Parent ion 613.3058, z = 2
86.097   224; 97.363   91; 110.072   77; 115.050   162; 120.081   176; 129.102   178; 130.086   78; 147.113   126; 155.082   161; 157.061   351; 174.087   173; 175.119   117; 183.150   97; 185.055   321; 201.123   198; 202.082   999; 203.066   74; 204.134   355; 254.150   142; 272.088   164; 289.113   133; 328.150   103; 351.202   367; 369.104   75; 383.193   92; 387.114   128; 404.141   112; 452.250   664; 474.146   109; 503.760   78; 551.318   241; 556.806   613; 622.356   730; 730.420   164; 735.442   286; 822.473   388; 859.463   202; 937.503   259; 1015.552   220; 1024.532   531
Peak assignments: y1 +K = 147.113, y2 +G = 204.134, y3 +F = 351.202, y4 +T = 452.250, y5 +V = 551.318, y6 +A = 622.356, y7 +I = 735.442, y8 +S = 822.473, y9 +D = 937.503, y10 +S = 1024.532, b2 +SN = 202.082, b3 +S = 289.113, b4 +D = 404.141, y1-H2O = 129.102, y1-NH3 = 130.086, y10-H2O²⁺ = 503.760, b2-NH3 = 185.055, b3-NH3 = 272.088, b4-NH3 = 387.114, b5-NH3 = 474.146, a2 = 174.087, SI internal = 201.123, SD internal = 203.066, immonium L/I = 86.097, immonium F = 120.081
Proposed peptide: SNSDSIAVTFGK 99%
Modified residues: none | Molecular formula: C52H84N14O20 | Bond coverage: 10 of 11 | Protein's organism: Paracoccus denitrificans | Order not fixed by the main ion series: S1-N2

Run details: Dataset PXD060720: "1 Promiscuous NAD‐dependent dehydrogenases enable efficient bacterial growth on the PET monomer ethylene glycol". Sampled organism(s): Paracoccus denitrificans SD1. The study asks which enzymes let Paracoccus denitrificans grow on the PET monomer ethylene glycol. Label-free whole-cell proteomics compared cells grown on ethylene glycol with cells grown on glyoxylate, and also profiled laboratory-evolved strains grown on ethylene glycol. Conditions of this sample: material: cells. For digestion, trypsin was used. Fragment spectra were generated by HCD and measured on Orbitrap Exploris 480.